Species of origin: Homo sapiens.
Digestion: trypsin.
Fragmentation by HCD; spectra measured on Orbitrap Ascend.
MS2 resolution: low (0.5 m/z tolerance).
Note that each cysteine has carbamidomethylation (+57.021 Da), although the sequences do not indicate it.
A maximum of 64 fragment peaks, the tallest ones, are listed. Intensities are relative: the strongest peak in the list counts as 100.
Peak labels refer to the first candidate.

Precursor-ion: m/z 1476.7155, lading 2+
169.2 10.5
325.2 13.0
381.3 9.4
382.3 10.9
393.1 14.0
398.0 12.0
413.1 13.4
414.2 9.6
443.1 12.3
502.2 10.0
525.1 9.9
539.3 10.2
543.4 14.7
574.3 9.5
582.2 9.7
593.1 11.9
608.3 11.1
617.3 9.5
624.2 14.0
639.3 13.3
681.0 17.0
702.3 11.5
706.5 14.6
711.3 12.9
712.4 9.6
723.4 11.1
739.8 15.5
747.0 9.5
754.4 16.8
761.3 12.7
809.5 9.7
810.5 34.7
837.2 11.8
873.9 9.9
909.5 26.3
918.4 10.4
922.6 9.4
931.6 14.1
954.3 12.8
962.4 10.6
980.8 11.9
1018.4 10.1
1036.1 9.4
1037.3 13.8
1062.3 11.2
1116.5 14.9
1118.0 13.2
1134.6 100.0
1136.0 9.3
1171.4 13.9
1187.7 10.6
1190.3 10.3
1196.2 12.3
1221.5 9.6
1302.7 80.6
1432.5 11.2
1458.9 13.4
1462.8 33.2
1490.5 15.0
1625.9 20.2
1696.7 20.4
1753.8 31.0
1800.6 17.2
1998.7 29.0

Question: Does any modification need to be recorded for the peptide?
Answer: Yes, namely a heavy SILAC label on K29.

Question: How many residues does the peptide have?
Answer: Residue count: 29.

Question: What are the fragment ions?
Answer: 381.3 -> y3, 723.4 -> y6, 810.5 -> y7, 909.5 -> y8, 1134.6 -> y10, 1302.7 -> y12, 1462.8 -> y13, 1625.9 -> y14, 1696.7 -> y15, 1753.8 -> y16, 1998.7 -> y19, 413.1 -> b4, 954.3 -> b10, 1490.5 -> b16, 1116.5 -> y10-H2O, 1187.7 -> y11-H2O, 624.2 -> b7-H2O, 1800.6 -> b19-H2O, 711.3 -> a8, 1171.4 -> a13

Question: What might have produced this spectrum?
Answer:
1) LLEGDGGPNTGGMGAYCPAPQVSNDLLLK[Label:13C(6)15N(2)] - 0.99